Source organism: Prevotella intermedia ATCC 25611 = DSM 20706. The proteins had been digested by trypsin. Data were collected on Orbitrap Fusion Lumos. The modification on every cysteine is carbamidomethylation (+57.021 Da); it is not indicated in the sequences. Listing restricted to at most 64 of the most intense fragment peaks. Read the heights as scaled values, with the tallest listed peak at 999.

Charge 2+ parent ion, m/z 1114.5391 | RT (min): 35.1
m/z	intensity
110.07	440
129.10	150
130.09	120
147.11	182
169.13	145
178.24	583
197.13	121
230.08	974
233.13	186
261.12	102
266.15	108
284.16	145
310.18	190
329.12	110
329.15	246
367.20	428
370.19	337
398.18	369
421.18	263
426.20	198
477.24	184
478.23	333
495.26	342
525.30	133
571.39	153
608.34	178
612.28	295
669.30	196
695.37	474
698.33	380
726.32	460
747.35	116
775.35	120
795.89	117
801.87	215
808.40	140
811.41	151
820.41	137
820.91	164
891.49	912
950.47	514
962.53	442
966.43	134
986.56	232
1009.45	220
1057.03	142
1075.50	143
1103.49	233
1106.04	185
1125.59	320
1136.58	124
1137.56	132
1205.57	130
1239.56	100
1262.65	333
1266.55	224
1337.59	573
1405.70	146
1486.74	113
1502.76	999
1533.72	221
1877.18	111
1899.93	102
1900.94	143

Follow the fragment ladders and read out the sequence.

The 2+ precursor at m/z 1114.5391 corresponds to a neutral mass of 2227.064 Da.

y series (read from the C-terminus; start 19.018, water plus a proton):
y1 147.11: +128.09 = K
y2 310.18: +163.07 = Y
y3 367.20: +57.02 = G
y4 495.26: +128.06 = Q
y5 608.34: +113.08 = L/I
y6 695.37: +87.03 = S
y8 891.49: +196.12 = tentatively P + V, order unknown
y9 962.53: +71.04 = A
y10 1125.59: +163.06 = Y
y11 1262.65: +137.06 = H
y12 1405.70: +143.05 = E(+14.02)
y13 1502.76: +97.06 = P
y? 1899.93: +397.17 = an unread stretch
Remainder from the last y ion to MH+: 328.14 = an unread stretch

The b series goes from the N-terminus, and its starting value is a proton (1.007):
b2 230.08: +229.07 = tentatively D + N, order unknown
b3 329.15: +99.07 = V
b4 426.20: +97.05 = P
b6 726.32: +300.12 = tentatively H + Y, or N + W, order unknown
b? 966.43: +240.11 = an unread stretch
b? 1103.49: +137.06 = H
b? 1266.55: +163.06 = Y
b? 1337.59: +71.04 = A
b? 1533.72: +196.13 = tentatively P + V, order unknown

What the steps support is [229.07]VP[300.12]PE(+14.02)HYA[196.13]SLQGYK; they leave the rest open. Read L as L or I.

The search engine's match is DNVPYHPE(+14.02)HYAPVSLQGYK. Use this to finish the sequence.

Gap 229.07 -> DN (229.070)
Gap 300.12 -> YH (300.122)
Gap 196.13 -> PV (196.121)
Peptide mass: 2227.070 Da (calculated).

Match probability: 0.90
Marked peaks: y1+ 147.11, y2+ 310.18, y3+ 367.20, y4+ 495.26, y5+ 608.34, y6+ 695.37, y8+ 891.49, y9+ 962.53, y10+ 1125.59, y11+ 1262.65, y12+ 1405.70, y13+ 1502.76, y14++ 820.41, y16+ 1899.93, y16++ 950.47, y18++ 1057.03, b2+ 230.08, b3+ 329.15, b4+ 426.20, b6+ 726.32, b8+ 966.43, b9+ 1103.49, b10+ 1266.55, b11+ 1337.59, b11++ 669.30, b13+ 1533.72, y1-H2O+ 129.10, y1-NH3+ 130.09, y4-H2O+ 477.24, y4-NH3+ 478.23, y14-H2O++ 811.41, b14-H2O++ 801.87, a6+ 698.33, a9+ 1075.50, precursor-NH3++ 1106.04, int. VP-CO 169.13, int. VP 197.13, int. PY-CO 233.13, int. PY 261.12, int. PVS-H2O 266.15, int. PVS 284.16, int. PYH 398.18, int. PVSLQ 525.30, int. PE(+14.02)HYA 612.28, int. PYHPE(+14.02)H 775.35, immonium H 110.07, y14++ M+1 820.91, y16+ M+1 1900.94